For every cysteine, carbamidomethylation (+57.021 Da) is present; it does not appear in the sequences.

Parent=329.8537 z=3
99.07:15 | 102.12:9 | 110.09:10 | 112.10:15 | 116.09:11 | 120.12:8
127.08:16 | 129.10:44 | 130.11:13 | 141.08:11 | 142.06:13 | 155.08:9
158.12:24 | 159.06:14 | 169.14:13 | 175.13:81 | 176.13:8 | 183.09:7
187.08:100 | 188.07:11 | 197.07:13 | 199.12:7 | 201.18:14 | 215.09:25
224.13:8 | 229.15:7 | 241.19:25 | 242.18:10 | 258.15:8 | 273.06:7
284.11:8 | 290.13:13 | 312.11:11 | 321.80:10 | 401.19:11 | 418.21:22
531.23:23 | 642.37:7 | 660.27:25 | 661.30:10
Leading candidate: LDVEIKDR (prob. 0.90) / QESLELIR (prob. 0.05)
More than one peptide fits the precursor and some of the fragments.
Modifications: none
Theoretical neutral mass: 986.5397 Da
Matched intensity: 36%
Peak assignments under the best match: 158.12 (y(1)-NH3+); 175.13 (y(1)+); 201.18 (a(2)+); 273.06 (y(2)-NH3+); 290.13 (y(2)+); 321.80 (y(5)-H2O++); 401.19 (y(3)-NH3+); 418.21 (y(3)+); 531.23 (y(4)+); 642.37 (y(5)-H2O+); 660.27 (y(5)+); 661.30 (y(5)+ isotope)

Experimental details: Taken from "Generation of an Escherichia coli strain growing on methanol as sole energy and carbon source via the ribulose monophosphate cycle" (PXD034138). Species: Escherichia coli. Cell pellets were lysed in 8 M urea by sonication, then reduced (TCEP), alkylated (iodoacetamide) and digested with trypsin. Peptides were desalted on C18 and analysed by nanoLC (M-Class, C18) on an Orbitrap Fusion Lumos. Recorded for this sample: material: cells. Digestion: trypsin. The data come from Orbitrap Fusion Lumos. Fragment masses are of low resolution, good to about 0.5 m/z.